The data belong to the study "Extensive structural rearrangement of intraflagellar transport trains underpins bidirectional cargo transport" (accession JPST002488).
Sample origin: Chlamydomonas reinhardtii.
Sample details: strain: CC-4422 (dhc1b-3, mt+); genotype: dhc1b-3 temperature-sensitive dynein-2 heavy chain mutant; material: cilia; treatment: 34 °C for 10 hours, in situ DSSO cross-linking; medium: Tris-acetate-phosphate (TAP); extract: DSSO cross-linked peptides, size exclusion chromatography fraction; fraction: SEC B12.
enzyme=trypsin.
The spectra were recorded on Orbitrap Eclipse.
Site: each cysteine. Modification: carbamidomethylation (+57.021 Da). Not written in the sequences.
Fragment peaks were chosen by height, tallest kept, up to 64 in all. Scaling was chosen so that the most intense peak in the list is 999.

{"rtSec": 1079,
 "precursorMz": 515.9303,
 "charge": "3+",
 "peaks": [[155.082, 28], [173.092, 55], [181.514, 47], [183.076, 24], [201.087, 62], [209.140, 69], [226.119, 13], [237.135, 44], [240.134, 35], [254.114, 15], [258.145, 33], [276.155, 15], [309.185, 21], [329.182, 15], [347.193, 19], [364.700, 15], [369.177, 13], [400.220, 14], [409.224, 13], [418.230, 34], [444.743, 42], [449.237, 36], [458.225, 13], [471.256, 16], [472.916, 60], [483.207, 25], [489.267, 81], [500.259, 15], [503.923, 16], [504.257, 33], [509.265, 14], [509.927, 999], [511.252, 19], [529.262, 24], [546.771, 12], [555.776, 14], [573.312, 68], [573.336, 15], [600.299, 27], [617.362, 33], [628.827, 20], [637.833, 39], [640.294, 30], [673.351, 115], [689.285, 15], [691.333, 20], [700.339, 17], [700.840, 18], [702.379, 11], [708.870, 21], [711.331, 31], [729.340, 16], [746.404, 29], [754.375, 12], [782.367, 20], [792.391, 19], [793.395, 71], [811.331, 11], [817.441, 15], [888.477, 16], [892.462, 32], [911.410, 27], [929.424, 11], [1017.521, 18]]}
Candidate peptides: {"EAAEKEAAEKAAAEK": "secure"}
Modified residues: none; Formula: C64H108N18O26; Calculated monoisotopic mass: 1544.7682 Da; Cleavages seen: 14 of 14; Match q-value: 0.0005; Source protein: Methionine synthase reductase (CHLRE_16g683550v5, A0A2K3CUX5); Measured neutral mass: 1544.769 Da; Stretches of unproven order: none
Annotated peaks: 276.16 -> y2 | 347.19 -> y3 | 418.23 -> y4 | 489.27 -> y5 | 617.36 -> y6 | 309.19 -> y6++ | 746.40 -> y7 | 817.44 -> y8 | 409.22 -> y8++ | 888.48 -> y9 | 444.74 -> y9++ | 1017.52 -> y10 | 509.27 -> y10++ | 573.31 -> y11++ | 637.83 -> y12++ | 673.35 -> y13++ | 449.24 -> y13+++ | 708.87 -> y14++ | 472.92 -> y14+++ | 201.09 -> b2 | 529.26 -> b5 | 729.34 -> b7 | 929.42 -> b9 | 600.30 -> b12++ | 700.34 -> b14++ | 258.15 -> y2-H2O | 329.18 -> y3-H2O | 400.22 -> y4-H2O | 471.26 -> y5-H2O | 364.70 -> y7-H2O++ | 500.26 -> y10-H2O++ | 628.83 -> y12-H2O++ | 183.08 -> b2-H2O | 254.11 -> b3-H2O | 511.25 -> b5-H2O | 640.29 -> b6-H2O | 711.33 -> b7-H2O | 782.37 -> b8-H2O | 911.41 -> b9-H2O | 555.78 -> b11-H2O++ | 691.33 -> b14-H2O++ | 173.09 -> a2 | 509.93 -> precursor-H2O+++ | 458.23 -> int AEKE | 700.84 -> b14++ M+1